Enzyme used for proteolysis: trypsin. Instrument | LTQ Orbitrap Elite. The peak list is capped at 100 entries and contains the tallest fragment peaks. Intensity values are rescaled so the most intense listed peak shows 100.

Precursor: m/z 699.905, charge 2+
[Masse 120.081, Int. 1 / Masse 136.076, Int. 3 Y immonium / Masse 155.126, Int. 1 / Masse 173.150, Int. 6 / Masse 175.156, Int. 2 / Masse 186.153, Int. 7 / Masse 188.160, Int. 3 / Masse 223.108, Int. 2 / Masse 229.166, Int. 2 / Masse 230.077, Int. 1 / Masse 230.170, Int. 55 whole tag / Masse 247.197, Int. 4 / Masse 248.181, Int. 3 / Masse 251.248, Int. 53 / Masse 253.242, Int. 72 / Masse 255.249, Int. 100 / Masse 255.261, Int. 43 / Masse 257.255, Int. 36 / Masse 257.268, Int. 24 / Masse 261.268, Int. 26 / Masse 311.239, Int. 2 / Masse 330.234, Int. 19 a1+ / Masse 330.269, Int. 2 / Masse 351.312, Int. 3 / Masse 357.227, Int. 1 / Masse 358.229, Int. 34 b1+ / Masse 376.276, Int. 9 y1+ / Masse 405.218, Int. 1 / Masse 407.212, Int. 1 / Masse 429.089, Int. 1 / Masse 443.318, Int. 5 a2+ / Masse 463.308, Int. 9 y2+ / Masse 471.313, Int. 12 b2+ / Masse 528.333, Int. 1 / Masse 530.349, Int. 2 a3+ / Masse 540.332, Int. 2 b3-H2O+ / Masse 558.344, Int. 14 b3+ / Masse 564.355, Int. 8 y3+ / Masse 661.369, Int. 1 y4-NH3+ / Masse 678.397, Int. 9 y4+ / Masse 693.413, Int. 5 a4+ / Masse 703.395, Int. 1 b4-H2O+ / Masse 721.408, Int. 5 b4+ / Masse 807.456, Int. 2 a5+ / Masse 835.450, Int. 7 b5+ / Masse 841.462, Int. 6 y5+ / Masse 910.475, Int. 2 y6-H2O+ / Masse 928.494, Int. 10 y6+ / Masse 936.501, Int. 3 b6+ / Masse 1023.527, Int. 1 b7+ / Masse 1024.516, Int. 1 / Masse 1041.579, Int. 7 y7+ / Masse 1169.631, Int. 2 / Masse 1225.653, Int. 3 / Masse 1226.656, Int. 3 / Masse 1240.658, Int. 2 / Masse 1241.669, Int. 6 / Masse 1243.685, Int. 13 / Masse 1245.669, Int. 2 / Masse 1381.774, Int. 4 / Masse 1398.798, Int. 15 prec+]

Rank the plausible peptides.
1. (tmt)-QLSYNTSK(tmt) (confidence 0.99)

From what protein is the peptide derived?
D-arabinitol 2-dehydrogenase [ribulose-forming] (A0A3Q2EF93), residues 450 to 457 (not unique: other genes encoding it, 1).

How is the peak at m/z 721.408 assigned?
Identity of m/z 721.408: b4+ - the first 4 residues (QLSY), charge 1+.

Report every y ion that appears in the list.
y1, y2, y3, y4, y5, y6 and y7.